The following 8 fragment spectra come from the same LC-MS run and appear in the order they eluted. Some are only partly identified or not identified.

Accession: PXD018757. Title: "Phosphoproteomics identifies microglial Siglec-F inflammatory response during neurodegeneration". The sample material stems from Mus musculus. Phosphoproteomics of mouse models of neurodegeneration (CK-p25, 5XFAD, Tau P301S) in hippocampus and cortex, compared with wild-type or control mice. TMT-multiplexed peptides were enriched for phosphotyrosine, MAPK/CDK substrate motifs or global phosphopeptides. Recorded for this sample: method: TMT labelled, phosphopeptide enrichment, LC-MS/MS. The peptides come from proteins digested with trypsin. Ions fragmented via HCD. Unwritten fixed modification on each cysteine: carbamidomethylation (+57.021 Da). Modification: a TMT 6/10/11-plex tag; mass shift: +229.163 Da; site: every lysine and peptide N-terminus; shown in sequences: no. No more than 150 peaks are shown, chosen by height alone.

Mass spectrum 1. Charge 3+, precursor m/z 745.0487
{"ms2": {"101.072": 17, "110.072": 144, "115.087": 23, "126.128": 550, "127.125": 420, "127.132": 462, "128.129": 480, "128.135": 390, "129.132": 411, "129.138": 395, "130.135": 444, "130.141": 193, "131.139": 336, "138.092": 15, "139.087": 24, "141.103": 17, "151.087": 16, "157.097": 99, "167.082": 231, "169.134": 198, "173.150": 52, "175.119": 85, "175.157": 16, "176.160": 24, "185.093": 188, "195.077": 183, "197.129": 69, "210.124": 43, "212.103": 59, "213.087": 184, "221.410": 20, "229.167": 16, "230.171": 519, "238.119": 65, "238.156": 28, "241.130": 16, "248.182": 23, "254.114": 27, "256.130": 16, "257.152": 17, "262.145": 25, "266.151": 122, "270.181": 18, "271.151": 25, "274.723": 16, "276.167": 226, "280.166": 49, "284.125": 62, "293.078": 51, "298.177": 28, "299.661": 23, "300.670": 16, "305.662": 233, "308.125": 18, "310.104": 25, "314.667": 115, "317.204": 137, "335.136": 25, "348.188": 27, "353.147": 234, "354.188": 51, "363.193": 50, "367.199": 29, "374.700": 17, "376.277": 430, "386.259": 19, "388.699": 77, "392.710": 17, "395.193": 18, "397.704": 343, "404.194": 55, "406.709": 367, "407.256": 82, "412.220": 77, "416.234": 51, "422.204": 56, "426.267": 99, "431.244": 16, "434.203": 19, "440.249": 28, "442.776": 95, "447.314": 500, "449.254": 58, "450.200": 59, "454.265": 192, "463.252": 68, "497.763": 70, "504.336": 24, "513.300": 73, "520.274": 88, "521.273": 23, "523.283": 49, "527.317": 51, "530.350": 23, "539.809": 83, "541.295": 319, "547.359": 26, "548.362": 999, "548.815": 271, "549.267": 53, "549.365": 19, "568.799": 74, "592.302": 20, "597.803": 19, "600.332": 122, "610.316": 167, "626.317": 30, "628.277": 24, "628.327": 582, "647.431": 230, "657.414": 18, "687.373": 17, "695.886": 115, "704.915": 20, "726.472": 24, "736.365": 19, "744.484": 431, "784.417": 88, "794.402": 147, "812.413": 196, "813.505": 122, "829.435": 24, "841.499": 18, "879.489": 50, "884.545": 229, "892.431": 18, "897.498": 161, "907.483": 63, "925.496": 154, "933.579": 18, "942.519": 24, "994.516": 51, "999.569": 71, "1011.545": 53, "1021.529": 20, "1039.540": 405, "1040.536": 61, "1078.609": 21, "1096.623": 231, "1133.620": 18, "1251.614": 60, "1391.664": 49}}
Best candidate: SHSSPSLNPDAS[Phospho]PVTAK
Confidence: 0.99
Mass error: +2.2 ppm | Explained intensity: 81% | From protein: PH and SEC7 domain-containing protein 3 (Psd3, Q2PFD7) | Observed mass: 2232.124 Da
Fragment assignments: 548.36 -> y3, 628.33 -> b4, 126.13 -> reporter, 230.17 -> tag ion, 447.31 -> y2, 128.13 -> reporter, 127.13 -> reporter, 130.14 -> reporter, 376.28 -> y1, 127.13 -> reporter, 129.13 -> reporter, 1039.54 -> b8, 129.14 -> reporter, 128.14 -> reporter, 406.71 -> b6^2, 397.70 -> b6-H2O^2, 131.14 -> reporter, 541.30 -> b3, 548.82 -> y9-H3PO4^2, 305.66 -> b4-H2O^2, 1096.62 -> y9-H3PO4, 167.08 -> internal-SP-H2O, 647.43 -> y4, 884.55 -> y7-H3PO4, 169.13 -> internal-PV-CO, 812.41 -> b6, 130.14 -> reporter, 454.27 -> b2, 185.09 -> internal-SP, 213.09 -> internal-PD, 610.32 -> b4-H2O, 897.50 -> a7, 925.50 -> b7, 794.40 -> b6-H2O, 110.07 -> immonium H, 317.20 -> b1, 600.33 -> a4, 813.51 -> y6-H3PO4, 314.67 -> b4^2, 426.27 -> a2, 157.10 -> internal-SP-CO, 442.78 -> y7-H3PO4^2, 784.42 -> a6, 520.27 -> b8^2, 407.26 -> y6-H3PO4^2, 412.22 -> internal-PSLN, 568.80 -> b9^2, 513.30 -> a3, 999.57 -> y8-H3PO4, 197.13 -> internal-PV, 463.25 -> b7^2, 907.48 -> b7-H2O, 284.13 -> internal-PDA, 1040.54 -> b8 13C, 1251.61 -> b10, 212.10 -> internal-NP, 1011.55 -> a8, 354.19 -> b5-H2O^2, 363.19 -> b5^2, 523.28 -> b3-H2O, 280.17 -> internal-PSL-H2O, 626.32 -> b10^2, 298.18 -> internal-PSL, 271.15 -> b3^2, 262.15 -> b3-H2O^2, 726.47 -> y5-H2O, 530.35 -> y3-H2O, 1021.53 -> b8-H2O, 597.80 -> y9^2, 549.37 -> y3 13C

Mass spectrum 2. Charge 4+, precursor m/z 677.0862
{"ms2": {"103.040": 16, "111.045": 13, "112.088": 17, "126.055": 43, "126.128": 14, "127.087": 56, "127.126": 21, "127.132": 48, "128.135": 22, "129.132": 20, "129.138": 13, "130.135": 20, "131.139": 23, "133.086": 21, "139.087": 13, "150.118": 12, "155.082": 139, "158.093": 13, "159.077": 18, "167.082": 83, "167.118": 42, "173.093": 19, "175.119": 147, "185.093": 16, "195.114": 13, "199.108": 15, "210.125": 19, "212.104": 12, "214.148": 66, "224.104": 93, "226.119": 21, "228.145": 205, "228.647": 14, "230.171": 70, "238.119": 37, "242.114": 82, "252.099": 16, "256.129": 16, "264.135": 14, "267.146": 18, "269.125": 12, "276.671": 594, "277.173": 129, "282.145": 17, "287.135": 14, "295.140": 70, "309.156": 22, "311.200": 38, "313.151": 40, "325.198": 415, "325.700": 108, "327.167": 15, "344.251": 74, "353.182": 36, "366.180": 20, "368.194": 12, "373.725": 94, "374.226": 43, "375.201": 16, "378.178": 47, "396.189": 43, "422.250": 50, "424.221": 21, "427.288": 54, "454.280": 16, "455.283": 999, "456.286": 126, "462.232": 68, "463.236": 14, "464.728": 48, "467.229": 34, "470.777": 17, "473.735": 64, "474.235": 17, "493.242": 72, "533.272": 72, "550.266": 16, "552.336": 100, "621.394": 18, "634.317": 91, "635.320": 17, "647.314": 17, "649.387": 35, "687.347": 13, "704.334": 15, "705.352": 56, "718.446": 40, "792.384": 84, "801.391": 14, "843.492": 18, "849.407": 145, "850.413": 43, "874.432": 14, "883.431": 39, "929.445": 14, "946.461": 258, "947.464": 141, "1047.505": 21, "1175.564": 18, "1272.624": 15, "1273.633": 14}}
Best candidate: PQPPPPPPS[Phospho]AASPGATPGSATASAER
Confidence: 0.90
Mass error: +3.6 ppm | Explained intensity: 60% | Observed mass: 2704.316 Da
Fragment assignments: 455.28 -> b2, 946.46 -> y10, 175.12 -> y1, 849.41 -> y9, 947.46 -> y10 13C, 155.08 -> internal-PG, 456.29 -> b2 13C, 552.34 -> b3, 224.10 -> internal-SPG-H2O, 634.32 -> y6, 792.38 -> y8, 167.08 -> internal-SP-H2O, 242.11 -> internal-SPG, 533.27 -> y5, 230.17 -> tag ion, 462.23 -> y4, 473.74 -> y10^2, 127.09 -> internal-PG-CO, 705.35 -> y7, 427.29 -> a2, 127.13 -> reporter, 464.73 -> y10-H2O^2, 850.41 -> y9 13C, 167.12 -> internal-PP-CO, 313.15 -> internal-ASPG, 238.12 -> internal-ASP-H2O, 353.18 -> y7^2, 649.39 -> b4, 131.14 -> reporter, 128.14 -> reporter, 424.22 -> internal-PGATP, 226.12 -> internal-QP, 1047.51 -> y11, 127.13 -> reporter, 129.13 -> reporter, 130.14 -> reporter, 173.09 -> internal-AT, 159.08 -> internal-AS, 843.49 -> b6, 621.39 -> a4, 1175.56 -> y13, 474.24 -> y10^2 13C, 112.09 -> immonium R-NH3, 635.32 -> y6 13C, 375.20 -> y3, 256.13 -> internal-ASP, 185.09 -> internal-SP, 199.11 -> internal-TP, 327.17 -> internal-AASP, 1272.62 -> y14, 463.24 -> y4 13C, 929.45 -> y10-NH3, 126.13 -> reporter, 1273.63 -> y14 13C, 287.14 -> y2-NH3, 195.11 -> internal-PP, 687.35 -> y7-H2O, 129.14 -> reporter, 158.09 -> y1-NH3

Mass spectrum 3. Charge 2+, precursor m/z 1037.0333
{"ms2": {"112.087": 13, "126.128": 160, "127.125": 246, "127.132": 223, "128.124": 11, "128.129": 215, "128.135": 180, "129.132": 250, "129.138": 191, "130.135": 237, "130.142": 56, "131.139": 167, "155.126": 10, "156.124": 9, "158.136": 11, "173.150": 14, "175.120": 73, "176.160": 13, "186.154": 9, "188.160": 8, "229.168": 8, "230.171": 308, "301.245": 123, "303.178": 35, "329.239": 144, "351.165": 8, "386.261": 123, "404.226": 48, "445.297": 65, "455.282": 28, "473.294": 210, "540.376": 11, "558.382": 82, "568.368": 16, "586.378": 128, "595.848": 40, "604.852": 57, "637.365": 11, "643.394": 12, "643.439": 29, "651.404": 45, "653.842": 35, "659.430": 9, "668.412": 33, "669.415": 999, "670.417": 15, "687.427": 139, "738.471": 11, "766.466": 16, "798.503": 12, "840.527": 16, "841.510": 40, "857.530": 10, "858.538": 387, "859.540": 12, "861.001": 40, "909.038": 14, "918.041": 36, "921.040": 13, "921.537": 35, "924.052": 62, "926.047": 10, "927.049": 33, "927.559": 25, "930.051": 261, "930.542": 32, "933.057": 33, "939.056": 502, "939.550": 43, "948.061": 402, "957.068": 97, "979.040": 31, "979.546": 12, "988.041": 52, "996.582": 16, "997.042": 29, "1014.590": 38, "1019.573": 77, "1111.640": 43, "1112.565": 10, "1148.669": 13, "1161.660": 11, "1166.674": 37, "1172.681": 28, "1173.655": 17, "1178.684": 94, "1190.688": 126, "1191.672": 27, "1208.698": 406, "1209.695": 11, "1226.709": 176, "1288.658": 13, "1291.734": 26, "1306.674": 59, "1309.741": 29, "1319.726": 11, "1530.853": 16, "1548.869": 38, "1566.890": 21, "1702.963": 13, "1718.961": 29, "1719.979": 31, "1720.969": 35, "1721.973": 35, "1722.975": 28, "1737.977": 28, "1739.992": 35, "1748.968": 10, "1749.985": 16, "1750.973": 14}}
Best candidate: VGSLT[Phospho]PPSS[Phospho]PKTQR
Confidence: 0.90
Other possibilities: VGSLT[Phospho]PPS[Phospho]SPKTQR (0.05)
Positional isomers that this scan does not fully resolve.
Mass error: +2.2 ppm | Explained intensity: 63% | From protein: AP2-associated protein kinase 1 (Aak1, Q3UHJ0) | Observed mass: 2072.052 Da
Fragment assignments (first sequence): 669.42 -> b5-H3PO4, 1208.70 -> y9-H3PO4, 858.54 -> y5, 230.17 -> tag ion, 129.13 -> reporter, 127.13 -> reporter, 130.14 -> reporter, 127.13 -> reporter, 128.13 -> reporter, 473.29 -> b3, 129.14 -> reporter, 128.14 -> reporter, 131.14 -> reporter, 126.13 -> reporter, 329.24 -> b1, 586.38 -> b4, 386.26 -> b2, 301.25 -> a1, 558.38 -> a4, 175.12 -> y1, 445.30 -> a3, 1306.67 -> y9, 604.85 -> y9-H3PO4^2, 130.14 -> reporter, 988.04 -> prec-H3PO4^2, 404.23 -> y3, 1111.64 -> y8-H3PO4, 841.51 -> y5-NH3, 1014.59 -> y7-H3PO4, 303.18 -> y2, 653.84 -> y9^2, 455.28 -> b3-H2O, 766.47 -> b6-H3PO4, 568.37 -> b4-H2O, 840.53 -> y5-H2O, 670.42 -> b5-H3PO4 13C, 1288.66 -> y9-H2O, 112.09 -> immonium R-NH3, 859.54 -> y5 13C, 1209.70 -> y9-H3PO4 13C, 128.12 -> reporter, 1112.57 -> y7

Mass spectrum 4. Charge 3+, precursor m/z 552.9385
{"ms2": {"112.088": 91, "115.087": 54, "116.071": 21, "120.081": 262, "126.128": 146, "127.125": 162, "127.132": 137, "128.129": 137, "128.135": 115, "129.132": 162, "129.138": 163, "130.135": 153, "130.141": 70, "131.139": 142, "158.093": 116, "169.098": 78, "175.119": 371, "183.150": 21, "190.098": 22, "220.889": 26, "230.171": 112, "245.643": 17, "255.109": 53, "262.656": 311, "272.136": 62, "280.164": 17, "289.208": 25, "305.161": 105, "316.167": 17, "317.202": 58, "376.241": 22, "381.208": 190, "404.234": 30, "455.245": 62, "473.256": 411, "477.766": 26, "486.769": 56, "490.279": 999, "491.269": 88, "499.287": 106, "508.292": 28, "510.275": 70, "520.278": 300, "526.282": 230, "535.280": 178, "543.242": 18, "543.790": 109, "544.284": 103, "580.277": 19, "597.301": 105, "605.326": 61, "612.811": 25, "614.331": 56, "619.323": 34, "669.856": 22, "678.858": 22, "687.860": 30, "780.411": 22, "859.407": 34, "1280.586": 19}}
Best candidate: SSS[Phospho]PLDRDPAFR
Confidence: 0.98
Mass error: +3.9 ppm | Explained intensity: 77% | From protein: Syntaxin-binding protein 4 (Stxbp4, Q9WV89) | Observed mass: 1655.794 Da
Fragment assignments: 490.28 -> y4, 473.26 -> b3-H3PO4, 175.12 -> y1, 520.28 -> prec-H3PO4^3, 120.08 -> immonium F, 381.21 -> y6^2, 535.28 -> b8-H3PO4^2, 129.14 -> reporter, 127.13 -> reporter, 129.13 -> reporter, 130.14 -> reporter, 126.13 -> reporter, 131.14 -> reporter, 128.13 -> reporter, 127.13 -> reporter, 158.09 -> y1-NH3, 128.14 -> reporter, 230.17 -> tag ion, 543.79 -> y9^2, 597.30 -> internal-PLDRD, 305.16 -> y2-NH3, 112.09 -> immonium R-NH3, 169.10 -> internal-PA, 130.14 -> reporter, 272.14 -> internal-DR, 317.20 -> b1, 859.41 -> y7-NH3, 619.32 -> b10-H3PO4^2, 404.23 -> b2, 477.77 -> b7-H3PO4^2, 289.21 -> a1, 376.24 -> a2, 543.24 -> a3, 245.64 -> y4^2, 316.17 -> internal-PAF

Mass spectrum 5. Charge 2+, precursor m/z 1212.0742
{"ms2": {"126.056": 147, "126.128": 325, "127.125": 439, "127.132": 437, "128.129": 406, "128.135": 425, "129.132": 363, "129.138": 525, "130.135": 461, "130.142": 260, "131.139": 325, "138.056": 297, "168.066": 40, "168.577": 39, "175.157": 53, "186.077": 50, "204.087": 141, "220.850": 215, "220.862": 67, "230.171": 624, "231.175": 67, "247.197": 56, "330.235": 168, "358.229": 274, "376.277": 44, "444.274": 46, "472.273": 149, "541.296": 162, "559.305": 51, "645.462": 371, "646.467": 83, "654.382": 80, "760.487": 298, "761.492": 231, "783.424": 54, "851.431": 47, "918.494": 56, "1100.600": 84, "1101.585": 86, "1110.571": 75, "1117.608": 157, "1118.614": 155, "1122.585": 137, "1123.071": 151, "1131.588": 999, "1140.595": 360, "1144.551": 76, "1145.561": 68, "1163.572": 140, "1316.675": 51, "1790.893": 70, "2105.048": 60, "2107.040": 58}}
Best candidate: QNS[Phospho]LEYM[Oxidation]DQNDDRLK
Confidence: 0.90
Other possibilities: QNSLEY[Phospho]M[Oxidation]DQNDDRLK (0.10)
Positional isomers that this scan does not fully resolve.
Mass error: +4.0 ppm | Explained intensity: 67% | From protein: Hepatic and glial cell adhesion molecule (Hepacam, Q640R3) | Observed mass: 2422.134 Da
Fragment assignments (first sequence): 230.17 -> tag ion, 129.14 -> reporter, 130.14 -> reporter, 127.13 -> reporter, 127.13 -> reporter, 128.14 -> reporter, 128.13 -> reporter, 645.46 -> y3, 129.13 -> reporter, 126.13 -> reporter, 131.14 -> reporter, 760.49 -> y4, 358.23 -> b1, 130.14 -> reporter, 761.49 -> y4 13C, 330.24 -> a1, 541.30 -> b3-H3PO4, 1117.61 -> y7, 1118.61 -> y7 13C, 472.27 -> b2, 1100.60 -> y7-NH3, 646.47 -> y3 13C, 654.38 -> b4-H3PO4, 231.18 -> tag ion 13C, 783.42 -> b5-H3PO4, 559.31 -> y7^2, 444.27 -> a2, 376.28 -> y1

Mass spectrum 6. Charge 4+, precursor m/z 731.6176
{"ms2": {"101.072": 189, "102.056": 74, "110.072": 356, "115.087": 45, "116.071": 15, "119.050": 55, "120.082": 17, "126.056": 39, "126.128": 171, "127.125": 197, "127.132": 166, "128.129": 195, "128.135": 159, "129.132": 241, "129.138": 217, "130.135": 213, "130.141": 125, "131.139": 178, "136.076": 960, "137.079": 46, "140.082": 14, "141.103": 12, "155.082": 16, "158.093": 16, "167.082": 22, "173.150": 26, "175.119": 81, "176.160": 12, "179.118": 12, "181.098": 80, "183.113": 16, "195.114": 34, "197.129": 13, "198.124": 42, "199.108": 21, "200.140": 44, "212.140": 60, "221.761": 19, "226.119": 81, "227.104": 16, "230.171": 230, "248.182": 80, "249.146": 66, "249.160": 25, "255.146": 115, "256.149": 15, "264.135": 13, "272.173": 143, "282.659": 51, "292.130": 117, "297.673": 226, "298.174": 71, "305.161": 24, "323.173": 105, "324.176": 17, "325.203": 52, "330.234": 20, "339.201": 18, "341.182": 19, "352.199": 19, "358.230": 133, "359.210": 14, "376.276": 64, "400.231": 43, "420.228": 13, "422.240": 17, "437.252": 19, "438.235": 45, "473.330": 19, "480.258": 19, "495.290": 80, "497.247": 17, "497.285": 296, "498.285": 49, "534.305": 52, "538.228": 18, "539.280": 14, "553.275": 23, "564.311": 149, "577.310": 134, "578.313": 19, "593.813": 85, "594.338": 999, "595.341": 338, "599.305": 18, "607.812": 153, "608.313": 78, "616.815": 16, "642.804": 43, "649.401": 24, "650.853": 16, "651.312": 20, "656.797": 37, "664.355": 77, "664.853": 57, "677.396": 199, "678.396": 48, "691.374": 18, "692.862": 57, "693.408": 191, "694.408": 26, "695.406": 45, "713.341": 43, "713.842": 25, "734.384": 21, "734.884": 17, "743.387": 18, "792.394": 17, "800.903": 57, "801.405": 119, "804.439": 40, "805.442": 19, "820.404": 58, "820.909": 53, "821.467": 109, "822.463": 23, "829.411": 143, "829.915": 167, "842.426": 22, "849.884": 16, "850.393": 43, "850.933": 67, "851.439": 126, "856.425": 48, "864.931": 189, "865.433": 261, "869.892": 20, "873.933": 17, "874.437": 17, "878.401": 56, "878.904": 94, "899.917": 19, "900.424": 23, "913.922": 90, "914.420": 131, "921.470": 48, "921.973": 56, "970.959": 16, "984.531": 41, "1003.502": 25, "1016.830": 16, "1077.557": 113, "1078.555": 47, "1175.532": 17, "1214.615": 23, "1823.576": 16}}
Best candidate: QHS[Phospho]LPSSEHLGTDGALYQVPPQPR
Confidence: 0.95
Mass error: +6.3 ppm | Explained intensity: 83% | From protein: NCK-interacting protein with SH3 domain (Nckipsd, Q9ESJ4) | Observed mass: 2922.441 Da
Fragment assignments: 594.34 -> y5, 136.08 -> immonium Y, 110.07 -> immonium H, 595.34 -> y5 13C, 497.29 -> y4, 865.43 -> b15-H3PO4^2 13C, 129.13 -> reporter, 230.17 -> tag ion, 297.67 -> y5^2, 129.14 -> reporter, 130.14 -> reporter, 677.40 -> b4-H3PO4, 127.13 -> reporter, 128.13 -> reporter, 693.41 -> y6, 864.93 -> b15-H3PO4^2, 101.07 -> immonium Q, 131.14 -> reporter, 126.13 -> reporter, 829.92 -> b14-H3PO4^2 13C, 127.13 -> reporter, 128.14 -> reporter, 607.81 -> b9-H3PO4^2, 564.31 -> b3-H3PO4, 272.17 -> y2, 829.41 -> b14-H3PO4^2, 577.31 -> y5-NH3, 358.23 -> b1, 914.42 -> b15^2 13C, 130.14 -> reporter, 292.13 -> internal-YQ, 255.15 -> y2-NH3, 1077.56 -> b8-H3PO4, 821.47 -> y7, 323.17 -> internal-PPQ, 878.90 -> b14^2 13C, 913.92 -> b15^2, 175.12 -> y1, 226.12 -> internal-PQ, 495.29 -> b2, 608.31 -> b9-H3PO4^2 13C, 664.36 -> b10-H3PO4^2, 102.06 -> immonium E, 298.17 -> internal-LPS, 249.15 -> y4^2, 664.85 -> b10-H3PO4^2 13C, 692.86 -> b11-H3PO4^2, 800.90 -> b13-H3PO4^2, 921.97 -> b16-H3PO4^2 13C, 878.40 -> b14^2, 282.66 -> b3-H3PO4^2, 498.29 -> y4 13C, 921.47 -> b16-H3PO4^2, 678.40 -> b4-H3PO4 13C, 1078.56 -> b8-H3PO4 13C, 137.08 -> immonium Y 13C, 400.23 -> y3, 713.34 -> b10^2, 198.12 -> internal-PQ-CO, 984.53 -> y8, 804.44 -> y7-NH3, 656.80 -> b9^2, 195.11 -> internal-PP, 694.41 -> y6 13C, 713.84 -> b10^2 13C, 1214.62 -> b9-H3PO4, 822.46 -> y7 13C, 330.23 -> a1, 651.31 -> internal-PSSEHL, 869.89 -> b14-NH3^2, 805.44 -> y7-NH3 13C, 578.31 -> y5-NH3 13C, 480.26 -> y4-NH3, 538.23 -> internal-PSSEH, 339.20 -> b4-H3PO4^2, 743.39 -> b12-H3PO4^2, 1175.53 -> b8, 324.18 -> internal-PPQ 13C, 422.24 -> internal-QVPP, 158.09 -> y1-NH3, 849.88 -> b13^2, 256.15 -> y2-NH3 13C, 539.28 -> b8-H3PO4^2, 197.13 -> internal-VP, 420.23 -> internal-PPQP, 264.14 -> internal-YQ-CO

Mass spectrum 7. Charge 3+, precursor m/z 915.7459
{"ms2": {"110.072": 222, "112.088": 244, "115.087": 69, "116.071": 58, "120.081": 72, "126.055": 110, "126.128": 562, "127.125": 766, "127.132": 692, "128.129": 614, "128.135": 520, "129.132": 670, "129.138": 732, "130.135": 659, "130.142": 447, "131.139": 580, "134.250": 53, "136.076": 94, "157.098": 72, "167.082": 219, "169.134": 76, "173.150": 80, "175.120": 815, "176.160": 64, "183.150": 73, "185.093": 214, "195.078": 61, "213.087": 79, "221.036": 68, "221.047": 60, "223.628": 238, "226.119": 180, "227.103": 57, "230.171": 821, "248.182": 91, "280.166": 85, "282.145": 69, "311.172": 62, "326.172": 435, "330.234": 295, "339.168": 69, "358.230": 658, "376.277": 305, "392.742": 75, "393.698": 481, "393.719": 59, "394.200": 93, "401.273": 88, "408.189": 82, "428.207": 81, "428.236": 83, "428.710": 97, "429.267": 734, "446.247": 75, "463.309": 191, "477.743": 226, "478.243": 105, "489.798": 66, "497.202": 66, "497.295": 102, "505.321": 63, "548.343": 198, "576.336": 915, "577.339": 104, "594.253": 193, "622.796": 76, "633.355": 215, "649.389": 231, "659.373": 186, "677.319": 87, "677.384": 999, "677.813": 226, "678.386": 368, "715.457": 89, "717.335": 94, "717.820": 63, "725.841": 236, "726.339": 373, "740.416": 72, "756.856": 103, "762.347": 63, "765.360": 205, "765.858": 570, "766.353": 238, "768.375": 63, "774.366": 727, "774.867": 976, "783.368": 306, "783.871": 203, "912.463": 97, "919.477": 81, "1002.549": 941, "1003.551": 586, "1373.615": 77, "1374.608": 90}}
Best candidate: QAFTPIDPPSGS[Phospho]ADVS[Phospho]PAGDRDR
Confidence: 0.45
Other possibilities: QAFTPIDPPS[Phospho]GSADVS[Phospho]PAGDRDR (0.40)
Positional isomers that this scan does not fully resolve.
From protein: Hamartin (Tsc1, Q9EP53) | Observed mass: 2744.216 Da
Fragment assignments (first sequence): 677.38 -> b4, 1002.55 -> b7, 576.34 -> b3, 230.17 -> tag ion, 175.12 -> y1, 127.13 -> reporter, 429.27 -> b2, 129.14 -> reporter, 127.13 -> reporter, 129.13 -> reporter, 130.14 -> reporter, 358.23 -> b1, 128.13 -> reporter, 1003.55 -> b7 13C, 131.14 -> reporter, 126.13 -> reporter, 128.14 -> reporter, 393.70 -> y7^2, 130.14 -> reporter, 326.17 -> internal-PID, 678.39 -> b4 13C, 330.23 -> a1, 112.09 -> immonium R-NH3, 223.63 -> y3^2, 649.39 -> a4, 477.74 -> y9-H3PO4^2, 167.08 -> internal-PS-H2O, 185.09 -> internal-PS, 548.34 -> a3, 659.37 -> b4-H2O, 226.12 -> internal-PAG, 478.24 -> y9-H3PO4^2 13C, 577.34 -> b3 13C, 394.20 -> y7^2 13C, 401.27 -> a2, 428.24 -> y3-H2O, 428.21 -> y8-H3PO4^2, 213.09 -> internal-DP, 446.25 -> y3, 120.08 -> immonium F, 157.10 -> internal-PS-CO, 282.15 -> internal-PPS, 339.17 -> internal-PPSG, 768.38 -> y7-H2O

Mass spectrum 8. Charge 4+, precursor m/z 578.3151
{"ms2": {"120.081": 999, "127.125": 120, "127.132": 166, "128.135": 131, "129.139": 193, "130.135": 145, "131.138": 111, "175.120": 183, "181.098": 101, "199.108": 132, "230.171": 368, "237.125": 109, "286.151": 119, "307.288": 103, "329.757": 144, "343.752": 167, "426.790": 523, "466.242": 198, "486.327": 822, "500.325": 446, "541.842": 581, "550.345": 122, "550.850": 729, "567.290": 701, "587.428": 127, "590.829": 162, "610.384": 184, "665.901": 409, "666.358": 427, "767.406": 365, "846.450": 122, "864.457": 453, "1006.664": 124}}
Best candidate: KVPS[Phospho]FTFTPTVTYQR
Confidence: 0.98
Mass error: +3.7 ppm | Explained intensity: 73% | From protein: Roundabout homolog 1 (Robo1, O89026) | Observed mass: 2309.231 Da
Fragment assignments: 120.08 -> immonium F, 550.85 -> b6-H3PO4^2, 567.29 -> y4, 426.79 -> b4-H3PO4^2, 864.46 -> y7, 500.33 -> b5-H3PO4^2, 666.36 -> y5, 230.17 -> tag ion, 767.41 -> y6, 466.24 -> y3, 129.14 -> reporter, 175.12 -> y1, 343.75 -> b2^2, 127.13 -> reporter, 590.83 -> b6-H2O^2, 130.14 -> reporter, 199.11 -> internal-TP, 128.14 -> reporter, 587.43 -> b1, 846.45 -> y7-H2O, 127.13 -> reporter, 286.15 -> y2-NH3, 131.14 -> reporter, 181.10 -> internal-TP-H2O